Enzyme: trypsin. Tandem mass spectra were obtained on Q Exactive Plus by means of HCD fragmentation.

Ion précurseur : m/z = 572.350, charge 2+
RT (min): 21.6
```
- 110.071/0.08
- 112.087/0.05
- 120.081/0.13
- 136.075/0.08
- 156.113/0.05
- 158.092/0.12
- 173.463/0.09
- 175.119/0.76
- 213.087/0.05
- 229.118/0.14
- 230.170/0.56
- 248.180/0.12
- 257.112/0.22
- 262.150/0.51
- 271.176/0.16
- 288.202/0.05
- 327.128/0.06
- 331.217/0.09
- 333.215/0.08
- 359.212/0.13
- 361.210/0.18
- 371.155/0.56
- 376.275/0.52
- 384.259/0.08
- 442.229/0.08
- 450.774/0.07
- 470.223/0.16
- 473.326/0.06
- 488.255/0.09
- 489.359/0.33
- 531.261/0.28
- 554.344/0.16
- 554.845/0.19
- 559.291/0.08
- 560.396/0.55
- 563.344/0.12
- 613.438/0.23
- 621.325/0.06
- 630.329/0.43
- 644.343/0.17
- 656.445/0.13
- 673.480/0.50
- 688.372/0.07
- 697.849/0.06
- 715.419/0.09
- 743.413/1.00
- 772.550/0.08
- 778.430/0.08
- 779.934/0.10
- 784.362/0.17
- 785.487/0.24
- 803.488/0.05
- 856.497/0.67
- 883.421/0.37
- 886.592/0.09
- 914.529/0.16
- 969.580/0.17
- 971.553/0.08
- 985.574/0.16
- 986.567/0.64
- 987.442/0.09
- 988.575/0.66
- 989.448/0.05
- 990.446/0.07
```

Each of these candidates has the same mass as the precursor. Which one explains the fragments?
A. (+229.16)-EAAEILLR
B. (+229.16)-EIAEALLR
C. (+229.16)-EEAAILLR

C, (+229.16)-EEAAILLR. Matching b and y ions: 8 for A, 7 for B and 11 for C.

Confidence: 0.90
Other candidates: (+229.16)-EGDIVILR (0.05)
What each peak is (first sequence):
* 743.413 = b5
* 175.119 = y1
* 856.497 = b6
* 230.170 = whole tag
* 630.329 = b4
* 785.487 = y7
* 969.580 = b7
* 271.176 = y2-NH3
* 359.212 = b1
* 656.445 = y6
* 563.344 = precursor-H2O(2+)
* 158.092 = y1-NH3
* 488.255 = b2
* 331.217 = a1
* 715.419 = a5
* 384.259 = y3-NH3
* 559.291 = b3
* 112.087 = imm. R-NH3
* 288.202 = y2